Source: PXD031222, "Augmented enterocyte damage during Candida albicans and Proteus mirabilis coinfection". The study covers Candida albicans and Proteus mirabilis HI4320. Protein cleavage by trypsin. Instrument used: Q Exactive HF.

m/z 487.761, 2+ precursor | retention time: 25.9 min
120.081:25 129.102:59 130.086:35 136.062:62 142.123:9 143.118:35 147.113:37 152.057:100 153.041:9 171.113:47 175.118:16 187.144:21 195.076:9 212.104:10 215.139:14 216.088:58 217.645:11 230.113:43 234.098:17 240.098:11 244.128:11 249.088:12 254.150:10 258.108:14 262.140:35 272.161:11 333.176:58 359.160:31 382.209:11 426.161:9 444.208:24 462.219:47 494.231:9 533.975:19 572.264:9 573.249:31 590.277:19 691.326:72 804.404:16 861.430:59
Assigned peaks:
m/z 129.102: y1-H2O
m/z 130.086: y1-NH3
m/z 143.118: a2
m/z 147.113: y1
m/z 171.113: b2
m/z 187.144: internal-LT-CO
m/z 212.104: internal-TQ-H2O
m/z 215.139: internal-LT
m/z 230.113: internal-TQ
m/z 240.098: internal-QE-H2O
m/z 244.128: y2-H2O
m/z 254.150: internal-GLT-H2O
m/z 258.108: internal-QE
m/z 262.140: y2
m/z 272.161: internal-GLT
m/z 333.176: y3
m/z 444.208: y4-H2O
m/z 462.219: y4
m/z 572.264: y5-H2O
m/z 573.249: y5-NH3
m/z 590.277: y5
m/z 691.326: y6
m/z 804.404: y7
m/z 861.430: y8
Proposed sequence: LGLTQEADK
Confidence: 0.99
Lower-ranked matches: none
Molecular formula: C41H71N11O16 | Backbone bonds with an ion: 8 of 8 | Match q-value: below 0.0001 | Source protein: Outer membrane protein assembly factor BamD (bamD, B4EUX3) | Organism: Proteus mirabilis | Observed mass: 973.507 Da